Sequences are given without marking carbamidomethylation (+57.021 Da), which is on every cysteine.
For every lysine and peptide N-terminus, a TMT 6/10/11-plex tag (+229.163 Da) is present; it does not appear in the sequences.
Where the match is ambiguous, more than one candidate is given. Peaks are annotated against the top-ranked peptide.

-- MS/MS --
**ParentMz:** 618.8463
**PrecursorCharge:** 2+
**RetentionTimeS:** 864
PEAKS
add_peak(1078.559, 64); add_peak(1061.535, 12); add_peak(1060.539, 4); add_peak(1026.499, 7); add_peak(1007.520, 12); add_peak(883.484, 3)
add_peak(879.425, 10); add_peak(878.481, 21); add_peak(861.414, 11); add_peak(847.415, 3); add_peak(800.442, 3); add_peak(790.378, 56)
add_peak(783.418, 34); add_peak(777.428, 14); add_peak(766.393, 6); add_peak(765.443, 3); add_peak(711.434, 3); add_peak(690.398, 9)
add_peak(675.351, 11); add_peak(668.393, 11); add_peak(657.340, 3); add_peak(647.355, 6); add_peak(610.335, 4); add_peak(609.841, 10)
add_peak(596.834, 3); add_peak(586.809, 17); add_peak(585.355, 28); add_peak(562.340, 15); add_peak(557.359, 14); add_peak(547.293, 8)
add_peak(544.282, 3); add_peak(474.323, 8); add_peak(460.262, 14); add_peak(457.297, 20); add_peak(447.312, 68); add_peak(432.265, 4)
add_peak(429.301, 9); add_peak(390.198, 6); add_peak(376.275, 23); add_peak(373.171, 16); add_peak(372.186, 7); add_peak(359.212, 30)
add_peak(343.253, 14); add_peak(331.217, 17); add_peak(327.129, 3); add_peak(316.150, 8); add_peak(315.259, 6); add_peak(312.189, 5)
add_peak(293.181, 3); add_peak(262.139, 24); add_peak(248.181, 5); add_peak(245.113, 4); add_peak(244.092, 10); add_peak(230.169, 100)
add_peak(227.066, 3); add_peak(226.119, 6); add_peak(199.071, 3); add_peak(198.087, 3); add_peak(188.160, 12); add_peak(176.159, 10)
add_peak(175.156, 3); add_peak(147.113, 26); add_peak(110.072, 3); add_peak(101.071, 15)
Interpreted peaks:
immonium Q: 101.07
whole tag: 230.17
a1+: 331.22
b1+: 359.21
y1+: 376.28
y2-H2O+: 429.30
a2+: 432.27
y2+: 447.31
b2+: 460.26
b3+: 547.29
y3+: 562.34
precursor-H2O++: 609.84
precursor-NH3++: 610.34
a4+: 647.36
b4-H2O+: 657.34
b4+: 675.35
y4+: 690.40
y5+: 777.43
b5+: 790.38
b6+: 861.41
y6+: 878.48
Putative peptide: ETSQDAK, high
PTMs: only the fixed ones
Error: +1.4 ppm
Intensity explained: 50%
Cleavages seen: 6 of 6
From protein: Kinesin-like protein KIF1C (KIF1C, O43896)
Location: 19-25
Measured neutral mass: 1235.678 Da
Order taken from the database: none

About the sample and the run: Taxon: Homo sapiens. Sample details: strain: A549; material: cells; time: 3 days after transfection; medium: DMEM with 10% fetal calf serum; mixed conditions: siControl and siKMT9alpha knock-down, 4 replicates each. The proteins had been digested by trypsin. MS2 spectra: HCD, acquired on Q Exactive.